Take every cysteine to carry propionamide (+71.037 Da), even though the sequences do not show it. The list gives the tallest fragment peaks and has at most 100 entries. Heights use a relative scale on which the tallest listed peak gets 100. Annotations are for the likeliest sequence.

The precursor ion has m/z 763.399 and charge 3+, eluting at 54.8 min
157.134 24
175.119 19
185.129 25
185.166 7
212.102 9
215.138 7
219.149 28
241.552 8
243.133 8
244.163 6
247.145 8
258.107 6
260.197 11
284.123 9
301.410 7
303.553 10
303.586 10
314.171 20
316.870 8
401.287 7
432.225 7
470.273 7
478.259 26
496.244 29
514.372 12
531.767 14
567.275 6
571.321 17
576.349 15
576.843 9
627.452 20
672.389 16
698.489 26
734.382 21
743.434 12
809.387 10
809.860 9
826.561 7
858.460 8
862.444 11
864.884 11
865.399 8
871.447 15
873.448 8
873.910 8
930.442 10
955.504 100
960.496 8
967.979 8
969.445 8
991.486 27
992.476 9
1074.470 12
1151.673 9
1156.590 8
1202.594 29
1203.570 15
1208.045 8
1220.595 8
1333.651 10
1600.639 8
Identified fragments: y6 (672.389), y7 (743.434), y8 (858.460), y9 (955.504), y9++ (478.259), b4 (470.273), b5 (571.321), b6 (734.382), b7 (862.444), b8 (991.486), b8++ (496.244), b9++ (531.767), b10++ (567.275), b11 (1220.595), b11-H2O (1202.594), b11-NH3 (1203.570), internal AI-CO (157.134), internal AI (185.129), internal IE-CO (215.138), internal IE (243.133), internal QE (258.107), internal PDA (284.123), internal AIE (314.171)
Best match: RAIETYQEAASLPDAPTDLVK (0.99)
Chemical formula: C100H162N26O35; Calculated mass: 2287.1696 Da; Explained intensity: 53%; Cleavages seen: 12 of 20; Protein's organism: Bos taurus; Precursor neutral mass: 2287.175 Da

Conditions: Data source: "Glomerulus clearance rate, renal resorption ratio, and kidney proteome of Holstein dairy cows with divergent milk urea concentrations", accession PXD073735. Species: Bos taurus. Sample conditions: strain: German Holstein; material: kidney cortex and medulla; medium: total mixed ration, 15% crude protein. The proteins were cleaved with trypsin. Acquisition instrument: Q Exactive HF.